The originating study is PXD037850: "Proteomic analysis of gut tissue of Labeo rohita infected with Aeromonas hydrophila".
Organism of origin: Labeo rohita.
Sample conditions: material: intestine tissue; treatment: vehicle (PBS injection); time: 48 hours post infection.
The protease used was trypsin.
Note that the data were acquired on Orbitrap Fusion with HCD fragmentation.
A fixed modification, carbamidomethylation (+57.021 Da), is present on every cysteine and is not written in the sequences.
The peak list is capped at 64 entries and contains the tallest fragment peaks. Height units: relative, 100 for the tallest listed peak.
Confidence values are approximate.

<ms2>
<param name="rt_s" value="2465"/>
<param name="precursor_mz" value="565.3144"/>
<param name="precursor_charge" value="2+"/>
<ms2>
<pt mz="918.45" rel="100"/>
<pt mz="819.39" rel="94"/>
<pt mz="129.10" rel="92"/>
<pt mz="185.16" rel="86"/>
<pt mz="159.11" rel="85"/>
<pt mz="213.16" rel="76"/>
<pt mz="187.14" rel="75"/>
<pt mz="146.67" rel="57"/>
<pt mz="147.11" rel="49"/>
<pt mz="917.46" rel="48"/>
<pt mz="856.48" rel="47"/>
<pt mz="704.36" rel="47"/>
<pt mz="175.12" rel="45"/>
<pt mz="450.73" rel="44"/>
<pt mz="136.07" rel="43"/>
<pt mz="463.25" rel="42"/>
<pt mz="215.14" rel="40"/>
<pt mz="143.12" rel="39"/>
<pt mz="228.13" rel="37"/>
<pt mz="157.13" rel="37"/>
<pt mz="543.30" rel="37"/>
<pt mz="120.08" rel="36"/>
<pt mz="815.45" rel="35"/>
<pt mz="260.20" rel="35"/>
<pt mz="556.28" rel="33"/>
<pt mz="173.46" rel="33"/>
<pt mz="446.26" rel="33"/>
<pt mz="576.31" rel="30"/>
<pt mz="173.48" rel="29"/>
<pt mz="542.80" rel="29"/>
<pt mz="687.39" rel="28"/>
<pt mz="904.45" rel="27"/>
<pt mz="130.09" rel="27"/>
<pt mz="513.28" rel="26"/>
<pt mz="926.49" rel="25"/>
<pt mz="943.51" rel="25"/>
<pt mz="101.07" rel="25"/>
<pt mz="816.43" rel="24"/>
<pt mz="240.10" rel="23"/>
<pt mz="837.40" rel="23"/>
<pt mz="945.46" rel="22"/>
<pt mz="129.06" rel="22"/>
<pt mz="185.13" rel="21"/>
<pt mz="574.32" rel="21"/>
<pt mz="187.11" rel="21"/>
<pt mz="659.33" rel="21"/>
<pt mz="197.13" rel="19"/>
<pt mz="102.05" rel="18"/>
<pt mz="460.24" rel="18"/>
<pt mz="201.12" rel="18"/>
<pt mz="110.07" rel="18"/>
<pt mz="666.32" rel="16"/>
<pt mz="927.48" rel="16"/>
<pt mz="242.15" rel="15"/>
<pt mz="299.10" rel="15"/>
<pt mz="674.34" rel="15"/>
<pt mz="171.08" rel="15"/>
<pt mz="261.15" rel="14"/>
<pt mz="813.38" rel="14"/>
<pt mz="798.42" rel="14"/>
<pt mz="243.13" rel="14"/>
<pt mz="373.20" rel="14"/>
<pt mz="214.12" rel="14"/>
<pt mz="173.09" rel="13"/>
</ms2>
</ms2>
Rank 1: SVQQLQGELK
Certainty: 0.99
Chemical formula: C48H84N14O17; Precursor error: +0.3 ppm; Intensity explained: 28%; Bonds covered: 7 of 9
Peak identities:
- 147.11: y1
- 260.20: y2
- 446.26: y4
- 574.32: y5
- 687.39: y6
- 815.45: y7
- 943.51: y8
- 187.11: b2
- 129.10: y1-H2O
- 130.09: y1-NH3
- 798.42: y7-NH3
- 926.49: y8-NH3
- 463.25: y8-H2O++
- 513.28: y9-NH3++
- 159.11: a2
- 101.07: immonium Q
- 102.05: immonium E